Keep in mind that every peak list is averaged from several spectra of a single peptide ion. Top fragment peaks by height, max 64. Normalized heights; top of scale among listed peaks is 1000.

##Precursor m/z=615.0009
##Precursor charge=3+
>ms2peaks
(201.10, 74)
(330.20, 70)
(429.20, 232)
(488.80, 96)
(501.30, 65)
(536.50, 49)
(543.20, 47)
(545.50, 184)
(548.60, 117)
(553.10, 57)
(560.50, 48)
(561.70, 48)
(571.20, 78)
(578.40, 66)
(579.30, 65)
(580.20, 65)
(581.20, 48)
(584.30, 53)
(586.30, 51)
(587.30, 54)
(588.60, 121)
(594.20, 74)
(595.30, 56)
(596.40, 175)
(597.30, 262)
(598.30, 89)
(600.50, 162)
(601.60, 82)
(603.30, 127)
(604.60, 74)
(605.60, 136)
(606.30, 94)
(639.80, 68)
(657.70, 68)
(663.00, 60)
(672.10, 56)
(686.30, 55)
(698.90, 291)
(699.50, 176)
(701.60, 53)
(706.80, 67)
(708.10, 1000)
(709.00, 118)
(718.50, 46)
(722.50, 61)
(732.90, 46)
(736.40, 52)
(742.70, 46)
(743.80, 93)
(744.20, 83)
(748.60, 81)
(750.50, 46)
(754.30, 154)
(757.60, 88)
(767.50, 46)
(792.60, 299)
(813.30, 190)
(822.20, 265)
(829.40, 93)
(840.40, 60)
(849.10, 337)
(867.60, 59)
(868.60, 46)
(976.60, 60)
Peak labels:
y4	501.30
y5	600.50
y6	701.60
y7	829.40
y8	976.60
y8^2+	488.80
y9^2+	545.50
y12^2+	708.10
y13^2+	757.60
y14^2+	822.20
b2	201.10
b3	330.20
b4	429.20
b7	754.30
b8	867.60
b14^2+	792.60
b15^2+	849.10
y12-H2O^2+	698.90
y13-H2O^2+	748.60
y5 13C	601.60
Best match: AEEVPDILM[+15.9949]QTVQILK
How sure: 99%
Other possibilities: none found
Chemical formula: C81H139N19O27S
Intensity explained: 51%
Backbone bonds with an ion: 11 of 15
Protein: Anthranilate phosphoribosyltransferase (trp4, O60122)
Taxon: Schizosaccharomyces pombe

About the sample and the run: Origin (species): Schizosaccharomyces pombe. Fragmentation: CID. Fragment tolerance: 0.5 m/z.